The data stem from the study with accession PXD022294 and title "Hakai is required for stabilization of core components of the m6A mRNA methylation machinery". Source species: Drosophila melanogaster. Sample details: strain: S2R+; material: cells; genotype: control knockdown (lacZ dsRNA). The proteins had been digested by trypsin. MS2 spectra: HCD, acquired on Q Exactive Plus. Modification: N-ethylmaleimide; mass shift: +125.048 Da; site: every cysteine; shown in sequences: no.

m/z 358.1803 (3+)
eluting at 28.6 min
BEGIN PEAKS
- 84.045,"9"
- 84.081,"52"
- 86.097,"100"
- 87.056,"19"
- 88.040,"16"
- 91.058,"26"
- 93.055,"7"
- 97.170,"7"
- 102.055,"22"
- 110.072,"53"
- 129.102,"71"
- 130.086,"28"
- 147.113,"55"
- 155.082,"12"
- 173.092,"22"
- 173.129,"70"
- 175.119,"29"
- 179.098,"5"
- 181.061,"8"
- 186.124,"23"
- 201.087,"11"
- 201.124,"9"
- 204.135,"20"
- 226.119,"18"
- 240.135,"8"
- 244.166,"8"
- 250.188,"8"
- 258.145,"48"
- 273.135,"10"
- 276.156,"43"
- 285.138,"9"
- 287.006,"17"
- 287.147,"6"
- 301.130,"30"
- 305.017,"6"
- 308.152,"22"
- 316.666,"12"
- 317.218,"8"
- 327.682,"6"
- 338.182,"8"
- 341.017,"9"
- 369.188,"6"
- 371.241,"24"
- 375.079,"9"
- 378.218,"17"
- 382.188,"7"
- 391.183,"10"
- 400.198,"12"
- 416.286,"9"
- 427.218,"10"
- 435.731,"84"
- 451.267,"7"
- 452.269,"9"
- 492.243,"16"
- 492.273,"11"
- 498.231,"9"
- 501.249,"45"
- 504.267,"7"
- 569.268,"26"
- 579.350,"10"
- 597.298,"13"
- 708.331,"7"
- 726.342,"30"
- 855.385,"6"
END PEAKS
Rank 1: AERPDIDEK [0.99]
Modified residues: none | Molecular formula: C44H73N13O18 | Share of listed intensity explained: 46% | Backbone bonds with an ion: 7 of 8 | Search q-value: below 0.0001 | Order not fixed by the main ion series: P4-D5
Marked peaks: 147.113 (y(1)); 276.156 (y(2)); 391.183 (y(3)); 504.267 (y(4)); 501.249 (y(8)^2); 201.087 (b(2)); 179.098 (b(3)^2); 569.268 (b(5)); 285.138 (b(5)^2); 129.102 (y(1)-H2O); 130.086 (y(1)-NH3); 258.145 (y(2)-H2O); 492.243 (y(8)-H2O^2); 173.092 (a(2)); 369.188 (int RPD); 498.231 (int ERPD); 84.045 (imm(E-H2O)); 84.081 (imm(K-NH3)); 86.097 (imm(L/I)); 88.040 (imm(D)); 102.055 (imm(E))